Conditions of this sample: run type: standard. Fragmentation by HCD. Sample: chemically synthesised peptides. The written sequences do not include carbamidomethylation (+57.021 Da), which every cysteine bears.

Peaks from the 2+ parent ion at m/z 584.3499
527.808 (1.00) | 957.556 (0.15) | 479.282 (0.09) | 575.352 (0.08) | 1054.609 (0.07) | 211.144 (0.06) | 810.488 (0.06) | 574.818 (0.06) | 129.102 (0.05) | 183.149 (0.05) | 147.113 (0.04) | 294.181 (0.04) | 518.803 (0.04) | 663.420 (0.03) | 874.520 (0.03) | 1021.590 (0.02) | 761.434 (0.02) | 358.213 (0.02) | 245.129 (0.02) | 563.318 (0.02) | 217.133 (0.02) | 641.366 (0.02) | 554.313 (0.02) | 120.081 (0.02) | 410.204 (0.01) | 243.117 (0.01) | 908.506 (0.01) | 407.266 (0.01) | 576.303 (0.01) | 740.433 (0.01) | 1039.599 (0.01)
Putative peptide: IPFFQKIFK
Assignment confidence: 0.99
Share of listed intensity explained: 86%
Bonds covered: 7 of 8
Precursor neutral mass: 1166.685 Da
Interpreted peaks:
527.808 (1.00) y8++ | 957.556 (0.15) y7 | 479.282 (0.09) y7++ | 575.352 (0.08) none | 1054.609 (0.07) y8 | 211.144 (0.06) b2 | 810.488 (0.06) y6 | 574.818 (0.06) none | 129.102 (0.05) y1-H2O | 183.149 (0.05) a2 | 147.113 (0.04) y1 | 294.181 (0.04) y2 | 518.803 (0.04) none | 663.420 (0.03) y5 | 874.520 (0.03) b7 | 1021.590 (0.02) b8 | 761.434 (0.02) b6 | 358.213 (0.02) b3 | 245.129 (0.02) internal PF | 563.318 (0.02) none | 217.133 (0.02) internal PF-CO | 641.366 (0.02) none | 554.313 (0.02) none | 120.081 (0.02) immonium F | 410.204 (0.01) none | 243.117 (0.01) none | 908.506 (0.01) none | 407.266 (0.01) y3 | 576.303 (0.01) none | 740.433 (0.01) none | 1039.599 (0.01) none